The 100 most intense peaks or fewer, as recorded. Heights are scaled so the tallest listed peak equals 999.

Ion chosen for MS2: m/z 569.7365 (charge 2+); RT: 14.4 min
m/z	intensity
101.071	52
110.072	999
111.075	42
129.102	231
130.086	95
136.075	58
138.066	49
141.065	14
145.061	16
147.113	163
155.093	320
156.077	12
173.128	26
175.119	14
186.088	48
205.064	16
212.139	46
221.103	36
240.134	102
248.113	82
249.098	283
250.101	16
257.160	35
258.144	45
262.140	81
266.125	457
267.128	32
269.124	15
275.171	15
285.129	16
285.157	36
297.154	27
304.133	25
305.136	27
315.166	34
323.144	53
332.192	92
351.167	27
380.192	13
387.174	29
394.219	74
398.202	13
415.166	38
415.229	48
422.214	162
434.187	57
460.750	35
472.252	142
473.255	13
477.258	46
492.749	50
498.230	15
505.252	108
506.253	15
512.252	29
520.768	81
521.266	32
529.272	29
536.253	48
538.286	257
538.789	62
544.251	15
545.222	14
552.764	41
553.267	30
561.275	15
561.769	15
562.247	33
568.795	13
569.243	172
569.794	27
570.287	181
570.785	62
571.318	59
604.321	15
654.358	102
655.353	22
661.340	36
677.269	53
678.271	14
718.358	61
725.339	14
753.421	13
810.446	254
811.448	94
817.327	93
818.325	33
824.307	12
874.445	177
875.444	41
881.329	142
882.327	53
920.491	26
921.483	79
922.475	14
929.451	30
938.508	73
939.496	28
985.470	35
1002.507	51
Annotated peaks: 147.113 y1 +K, 262.140 y2 +D, 434.187 y4 +GD, 562.247 y5 +Q, 677.269 y6 +D, 824.307 y7 +M(+15.99), 881.329 y8 +G, 145.061 b2 +GS, 258.144 b3 +L, 315.166 b4 +G, 129.102 y1-H2O, 130.086 y1-NH3, 545.222 y5-NH3, 817.327 y8-CH4SO, 240.134 b3-H2O, 297.154 b4-H2O, 398.202 b5-CH4SO, 101.071 imm. Q, 678.271 y6 iso1, 818.325 y8-CH4SO iso1, 882.327 y8 iso1
Peptide: GSLGM(+15.99)DQGDDK (prob. 90%)
Chemical formula: C43H71N13O21S | Monoisotopic mass: 1137.4608 Da | Mass error: -2.1 ppm | Intensity explained: 18% | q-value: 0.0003 | Observed mass: 1137.458 Da

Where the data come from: The sample was obtained from Mus musculus. The sample: material: brain lysate; extract: RNA pulldown eluate (biotin elution). The digesting enzyme was trypsin. The measurements were made on Q Exactive HF.